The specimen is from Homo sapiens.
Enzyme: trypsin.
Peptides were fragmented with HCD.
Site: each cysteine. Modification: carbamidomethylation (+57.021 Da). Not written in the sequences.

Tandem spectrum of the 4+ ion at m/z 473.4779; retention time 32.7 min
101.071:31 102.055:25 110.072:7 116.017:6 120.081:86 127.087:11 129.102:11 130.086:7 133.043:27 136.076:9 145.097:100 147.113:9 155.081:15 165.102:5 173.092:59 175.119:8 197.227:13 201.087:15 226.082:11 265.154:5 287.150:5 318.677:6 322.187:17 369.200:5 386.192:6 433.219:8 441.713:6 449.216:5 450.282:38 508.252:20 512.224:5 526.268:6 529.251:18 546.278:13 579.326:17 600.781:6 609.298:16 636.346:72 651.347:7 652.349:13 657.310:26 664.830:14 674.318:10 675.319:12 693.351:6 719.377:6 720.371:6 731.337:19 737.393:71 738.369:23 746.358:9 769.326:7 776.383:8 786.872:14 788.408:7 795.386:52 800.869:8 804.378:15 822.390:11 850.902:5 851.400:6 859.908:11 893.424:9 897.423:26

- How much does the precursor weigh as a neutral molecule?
  The neutral mass is 1889.882 Da, from (m/z − 1.00728) × 4.

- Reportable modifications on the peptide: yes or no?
  No, there is none to report.

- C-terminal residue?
  Lysine, K.

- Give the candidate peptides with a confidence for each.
  TAENFRQFCTGEFRK
Probability: 99%
Also possible: none

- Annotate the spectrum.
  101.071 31 imm(Q)
102.055 25 imm(E)
110.072 7 ?
116.017 6 ?
120.081 86 imm(F)
127.087 11 ?
129.102 11 y1-H2O
130.086 7 y1-NH3
133.043 27 imm(C(cam))
136.076 9 ?
145.097 100 a2
147.113 9 y1
155.081 15 b2-H2O
165.102 5 ?
173.092 59 b2
175.119 8 ?
197.227 13 ?
201.087 15 internal AE
226.082 11 ?
265.154 5 ?
287.150 5 ?
318.677 6 y5²⁺
322.187 17 ?
369.200 5 y6²⁺
386.192 6 ?
433.219 8 internal EFR
441.713 6 ?
449.216 5 y7²⁺
450.282 38 y3
508.252 20 ?
512.224 5 ?
526.268 6 ?
529.251 18 ?
546.278 13 internal NFRQ
579.326 17 y4
600.781 6 ?
609.298 16 ?
636.346 72 y5
651.347 7 ?
652.349 13 ?
657.310 26 ?
664.830 14 y10²⁺
674.318 10 ?
675.319 12 ?
693.351 6 ?
719.377 6 y6-H2O
720.371 6 y6-NH3
731.337 19 ?
737.393 71 y6
738.369 23 y11²⁺
746.358 9 ?
769.326 7 ?
776.383 8 ?
786.872 14 y12-NH3²⁺
788.408 7 ?
795.386 52 y12²⁺
800.869 8 ?
804.378 15 ?
822.390 11 ?
850.902 5 y13-H2O²⁺
851.400 6 y13-NH3²⁺
859.908 11 y13²⁺
893.424 9 ?
897.423 26 y7